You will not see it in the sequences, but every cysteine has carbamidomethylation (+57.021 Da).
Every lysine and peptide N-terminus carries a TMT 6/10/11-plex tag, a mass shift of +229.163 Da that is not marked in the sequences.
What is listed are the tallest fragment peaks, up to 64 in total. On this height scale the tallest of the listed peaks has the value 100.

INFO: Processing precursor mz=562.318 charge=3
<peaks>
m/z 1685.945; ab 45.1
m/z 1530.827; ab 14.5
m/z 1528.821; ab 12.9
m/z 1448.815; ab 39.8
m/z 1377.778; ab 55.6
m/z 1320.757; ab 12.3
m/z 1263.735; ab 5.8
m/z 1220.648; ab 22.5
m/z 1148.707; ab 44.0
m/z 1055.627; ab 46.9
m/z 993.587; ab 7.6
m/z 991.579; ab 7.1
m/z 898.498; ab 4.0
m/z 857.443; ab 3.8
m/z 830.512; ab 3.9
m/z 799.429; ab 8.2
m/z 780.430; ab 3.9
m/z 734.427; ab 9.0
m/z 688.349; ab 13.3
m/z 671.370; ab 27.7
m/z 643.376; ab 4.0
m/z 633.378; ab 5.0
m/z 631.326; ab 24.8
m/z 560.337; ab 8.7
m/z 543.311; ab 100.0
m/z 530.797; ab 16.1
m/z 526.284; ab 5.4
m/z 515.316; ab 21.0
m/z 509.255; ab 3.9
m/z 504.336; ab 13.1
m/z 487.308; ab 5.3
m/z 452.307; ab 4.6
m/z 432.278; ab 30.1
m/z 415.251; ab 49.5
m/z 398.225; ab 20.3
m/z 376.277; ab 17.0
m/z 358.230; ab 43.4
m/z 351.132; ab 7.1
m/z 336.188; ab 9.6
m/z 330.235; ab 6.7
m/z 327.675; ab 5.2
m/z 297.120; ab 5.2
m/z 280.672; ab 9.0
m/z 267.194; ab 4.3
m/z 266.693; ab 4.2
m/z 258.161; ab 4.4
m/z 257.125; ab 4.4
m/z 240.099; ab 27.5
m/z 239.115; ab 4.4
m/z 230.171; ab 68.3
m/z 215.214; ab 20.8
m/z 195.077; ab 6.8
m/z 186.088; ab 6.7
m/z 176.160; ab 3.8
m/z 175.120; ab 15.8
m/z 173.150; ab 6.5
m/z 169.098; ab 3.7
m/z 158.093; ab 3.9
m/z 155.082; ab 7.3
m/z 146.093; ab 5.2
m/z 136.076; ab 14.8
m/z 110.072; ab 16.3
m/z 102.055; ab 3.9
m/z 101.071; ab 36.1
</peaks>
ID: SAQDGPAPAEKR (confidence 90%)
Matched intensity: 16%; Cleavages seen: 4 of 11; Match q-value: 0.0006; Source protein: Zinc phosphodiesterase ELAC protein 2 (ELAC2, Q9BQ52); Species: Homo sapiens; Order not fixed by the main ion series: S1-D4, P6-E10
Fragment ions:
Q immonium	101.071
E immonium	102.055
y1-NH3+	158.093
y1+	175.120
cleaved tag	230.171
y2++	266.693
b4+	631.326
b5+	688.349

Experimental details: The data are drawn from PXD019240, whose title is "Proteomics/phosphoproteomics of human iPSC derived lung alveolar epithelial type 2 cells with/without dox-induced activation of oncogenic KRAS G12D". The biological source of the sample is Homo sapiens. Sample details: strain: iPSC line with NKX2-1 GFP and SFTPC tdTomato reporters; material: iPSC-derived alveolar epithelial type 2 cells; genotype: doxycycline-inducible KRAS G12D in AAVS1; extract: whole proteome; tmt mix: doxycycline vs vehicle. Proteins were subjected to digestion with trypsin. The instrument was Q Exactive HF-X. Note that fragments of known charge are reported as if singly charged.